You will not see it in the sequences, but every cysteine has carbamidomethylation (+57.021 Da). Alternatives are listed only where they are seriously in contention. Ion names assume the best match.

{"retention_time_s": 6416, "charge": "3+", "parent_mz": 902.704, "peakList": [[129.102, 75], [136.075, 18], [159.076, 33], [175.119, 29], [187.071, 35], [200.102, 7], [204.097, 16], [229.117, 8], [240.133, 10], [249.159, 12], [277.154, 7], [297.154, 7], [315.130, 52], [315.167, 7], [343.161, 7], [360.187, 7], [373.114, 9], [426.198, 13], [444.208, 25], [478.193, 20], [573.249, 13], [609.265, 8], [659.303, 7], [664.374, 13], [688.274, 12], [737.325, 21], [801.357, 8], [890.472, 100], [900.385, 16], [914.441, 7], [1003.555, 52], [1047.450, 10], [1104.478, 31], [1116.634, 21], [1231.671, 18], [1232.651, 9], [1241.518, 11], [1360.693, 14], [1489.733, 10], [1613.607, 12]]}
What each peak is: 315.130 [b3] | 187.071 [b2] | 159.076 [a2] | 1104.478 [y10] | 175.119 [y1] | 737.325 [y7] | 478.193 [b4] | 136.075 [imm Y] | 900.385 [y8] | 1047.450 [y9] | 373.114 [internal CPD] | 609.265 [y5] | 343.161 [internal LDN]
Top hit: DAQYILDNCPDCHGFYGASSMER (90%)
Modifications: only the fixed ones | Monoisotopic mass: 2705.0945 Da | Matched intensity: 37% | Cleavages seen: 9 of 22 | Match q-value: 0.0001 | From protein: TIM-barrel domain-containing protein (PMI0151, B4EU89) | Position in protein: 234-256 | Taxon: Proteus mirabilis
Probable second peptide in the scan: GEKEEDILPEAFATVR (2+), giving 315.167 [b3] | 444.208 [b4] | 573.249 [b5] | 664.374 [y6] | 688.274 [b6] | 801.357 [b7] | 890.472 [y8] | 914.441 [b8] | 1003.555 [y9] | 1116.634 [y10] | 1231.671 [y11]

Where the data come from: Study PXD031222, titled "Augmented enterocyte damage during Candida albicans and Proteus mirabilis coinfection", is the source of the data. The study's record names Candida albicans and Proteus mirabilis HI4320. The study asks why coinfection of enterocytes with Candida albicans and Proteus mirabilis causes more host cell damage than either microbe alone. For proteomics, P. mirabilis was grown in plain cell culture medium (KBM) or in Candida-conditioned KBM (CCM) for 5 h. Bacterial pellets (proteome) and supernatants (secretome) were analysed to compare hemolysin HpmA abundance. The sample: strain: HI4320; medium: KBM cell culture medium; treatment: none (unconditioned medium); time: 5 h. Protease: trypsin. These spectra were measured on Q Exactive HF.